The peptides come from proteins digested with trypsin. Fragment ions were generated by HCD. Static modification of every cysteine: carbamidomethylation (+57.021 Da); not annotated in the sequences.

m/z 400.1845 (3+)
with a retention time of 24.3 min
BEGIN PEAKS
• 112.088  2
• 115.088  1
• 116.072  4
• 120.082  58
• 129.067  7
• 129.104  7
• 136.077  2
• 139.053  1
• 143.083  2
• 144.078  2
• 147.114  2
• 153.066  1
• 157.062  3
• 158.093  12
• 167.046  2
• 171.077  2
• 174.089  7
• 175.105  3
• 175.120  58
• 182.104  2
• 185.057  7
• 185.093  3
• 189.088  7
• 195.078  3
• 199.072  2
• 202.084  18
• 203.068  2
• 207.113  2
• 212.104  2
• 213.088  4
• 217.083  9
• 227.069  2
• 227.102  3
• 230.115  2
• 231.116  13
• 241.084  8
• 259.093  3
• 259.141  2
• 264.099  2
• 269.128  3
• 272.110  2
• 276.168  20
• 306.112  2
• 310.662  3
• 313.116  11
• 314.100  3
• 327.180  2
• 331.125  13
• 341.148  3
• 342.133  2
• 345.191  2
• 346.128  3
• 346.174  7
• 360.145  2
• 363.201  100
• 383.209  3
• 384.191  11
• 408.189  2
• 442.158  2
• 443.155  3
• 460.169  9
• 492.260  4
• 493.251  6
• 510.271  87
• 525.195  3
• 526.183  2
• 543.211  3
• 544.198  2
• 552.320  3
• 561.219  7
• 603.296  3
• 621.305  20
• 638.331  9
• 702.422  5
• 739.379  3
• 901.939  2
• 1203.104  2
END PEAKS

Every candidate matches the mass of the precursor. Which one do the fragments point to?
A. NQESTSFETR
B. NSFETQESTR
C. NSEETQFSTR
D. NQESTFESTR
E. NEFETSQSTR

Answer C: NSEETQFSTR.

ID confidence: very strong, 99%
Annotation: 112.088 = R-NH3 immonium | 120.082 = F immonium | 158.093 = y1-NH3 | 171.077 = int ST-H2O | 174.089 = a2 | 175.120 = y1 | 182.104 = y3(2+) | 185.057 = b2-NH3 | 189.088 = int ST | 199.072 = int SE-H2O | 202.084 = b2 | 212.104 = int TQ-H2O | 217.083 = int SE | 230.115 = int TQ | 241.084 = int EE-H2O | 259.093 = int EE | 259.141 = y2-NH3 | 276.168 = y2 | 310.662 = y5-H2O(2+) | 313.116 = b3-H2O | 314.100 = b3-NH3 | 331.125 = b3 | 342.133 = int EET-H2O | 345.191 = y3-H2O | 346.128 = int SEE | 346.174 = y3-NH3 | 360.145 = int EET | 363.201 = y3 | 442.158 = b4-H2O | 460.169 = b4 | 492.260 = y4-H2O | 510.271 = y4 | 543.211 = b5-H2O | 544.198 = b5-NH3 | 561.219 = b5 | 621.305 = y5-NH3 | 638.331 = y5 | 739.379 = y6